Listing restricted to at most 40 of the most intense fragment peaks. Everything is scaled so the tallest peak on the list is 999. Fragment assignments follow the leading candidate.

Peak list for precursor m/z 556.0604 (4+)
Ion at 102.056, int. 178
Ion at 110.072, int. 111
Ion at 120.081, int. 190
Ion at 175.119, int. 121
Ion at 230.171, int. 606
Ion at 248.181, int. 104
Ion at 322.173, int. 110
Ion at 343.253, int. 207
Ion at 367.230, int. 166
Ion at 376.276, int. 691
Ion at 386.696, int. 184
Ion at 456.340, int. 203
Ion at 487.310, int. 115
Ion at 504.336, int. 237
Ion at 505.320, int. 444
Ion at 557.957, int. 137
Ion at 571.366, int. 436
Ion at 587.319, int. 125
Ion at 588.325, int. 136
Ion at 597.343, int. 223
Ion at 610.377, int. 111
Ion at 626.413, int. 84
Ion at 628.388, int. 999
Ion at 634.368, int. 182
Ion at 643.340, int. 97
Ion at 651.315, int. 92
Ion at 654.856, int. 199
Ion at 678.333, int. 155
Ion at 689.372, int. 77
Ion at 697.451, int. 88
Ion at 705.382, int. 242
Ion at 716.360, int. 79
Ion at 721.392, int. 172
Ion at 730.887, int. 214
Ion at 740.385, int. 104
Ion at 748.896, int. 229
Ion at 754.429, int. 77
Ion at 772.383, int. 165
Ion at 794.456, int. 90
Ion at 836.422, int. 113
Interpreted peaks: [(376.28, "y1 +K(+229.16)"), (505.32, "y2 +E"), (634.37, "y3 +E"), (721.39, "y4 +S"), (836.42, "y5 +D"), (597.34, "y6++ +K(+229.16)"), (654.86, "y7++ +D"), (705.38, "y8++ +T"), (748.90, "y9++ +S"), (343.25, "b1 +(+229.16)-L"), (456.34, "b2 +L"), (571.37, "b3 +D"), (628.39, "b4 +G"), (487.31, "y2-H2O"), (740.39, "y9-NH3++"), (610.38, "b4-H2O"), (794.46, "b6-H2O"), (588.33, "internal DK(+229.16)D"), (689.37, "internal TDK(+229.16)D"), (102.06, "immonium E"), (230.17, "cleaved tag")]
Rank 1: (+229.16)-LLDGPSTDK(+229.16)DSEEK(+229.16) (0.99)
Chemical formula: C87[13C]12H164N19[15N]3O34 | Calculated monoisotopic mass: 2220.2094 Da | Matched intensity: 69% | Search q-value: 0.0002 | Taxon: Rattus norvegicus | Measured neutral mass: 2220.212 Da

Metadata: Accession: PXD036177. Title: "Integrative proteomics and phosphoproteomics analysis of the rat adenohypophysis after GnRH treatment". The material is from Rattus norvegicus. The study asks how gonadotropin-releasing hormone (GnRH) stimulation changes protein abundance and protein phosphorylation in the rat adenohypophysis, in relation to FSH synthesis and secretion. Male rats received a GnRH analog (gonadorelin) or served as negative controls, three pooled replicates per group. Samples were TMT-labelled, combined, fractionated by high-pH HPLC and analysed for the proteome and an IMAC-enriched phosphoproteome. Cleaved with trypsin. MS2 spectra: HCD, acquired on Q Exactive HF.